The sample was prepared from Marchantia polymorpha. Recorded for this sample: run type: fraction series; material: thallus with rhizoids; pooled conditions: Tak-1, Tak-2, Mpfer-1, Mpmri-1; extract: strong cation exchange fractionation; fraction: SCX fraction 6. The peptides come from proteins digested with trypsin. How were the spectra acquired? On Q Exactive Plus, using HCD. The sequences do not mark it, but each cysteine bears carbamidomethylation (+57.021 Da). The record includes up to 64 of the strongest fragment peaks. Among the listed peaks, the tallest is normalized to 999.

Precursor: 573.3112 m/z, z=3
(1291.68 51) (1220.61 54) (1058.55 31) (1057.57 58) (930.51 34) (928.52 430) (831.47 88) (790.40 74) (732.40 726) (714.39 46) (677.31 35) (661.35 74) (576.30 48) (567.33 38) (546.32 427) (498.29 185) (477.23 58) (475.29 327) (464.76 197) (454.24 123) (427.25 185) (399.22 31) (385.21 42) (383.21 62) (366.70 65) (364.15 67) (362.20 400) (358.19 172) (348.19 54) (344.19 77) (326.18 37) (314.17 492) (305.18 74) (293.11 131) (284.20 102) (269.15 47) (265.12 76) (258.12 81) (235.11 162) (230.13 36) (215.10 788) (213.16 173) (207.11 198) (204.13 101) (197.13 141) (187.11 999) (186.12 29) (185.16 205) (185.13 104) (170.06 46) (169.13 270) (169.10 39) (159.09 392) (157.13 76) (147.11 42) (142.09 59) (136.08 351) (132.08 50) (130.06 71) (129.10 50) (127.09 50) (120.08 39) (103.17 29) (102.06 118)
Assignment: DVVIAYEPVWAIGTGK [firm]
PTMs: none
Elemental formula: C81H124N18O23
Calculated mass: 1716.9087 Da
Error: +1.8 ppm
Share of listed intensity explained: 93%
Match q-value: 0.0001
Observed mass: 1716.912 Da
Explained peaks:
102.06 imm(E)
129.10 y1-H2O+
136.08 imm(Y)
147.11 y1+
157.13 int(IA-CO)
159.09 imm(W)
169.13 int(PV-CO)
185.13 int(IA)
185.16 int(VI-CO)
186.12 y2-H2O+
187.11 a2+
197.13 int(PV)
204.13 y2+
207.11 int(AY-CO)
213.16 int(VI)
215.10 b2+
230.13 int(WA-CO)
235.11 int(AY)
258.12 int(WA)
265.12 int(YE-CO)
284.20 int(VIA)
293.11 int(YE)
305.18 y3+
314.17 b3+
344.19 y4-H2O+
348.19 int(IAY)
358.19 y7-NH3++
362.20 y4+
364.15 int(AYE)
366.70 y7++
383.21 int(PVW)
427.25 b4+
454.24 int(PVWA)
464.76 y9++
475.29 y5+
477.23 int(IAYE)
498.29 b5+
546.32 y6+
567.33 int(PVWAI)
661.35 b6+
714.39 y7-H2O+
732.40 y7+
790.40 b7+
831.47 y8+
928.52 y9+
1057.57 y10+
1291.68 y12+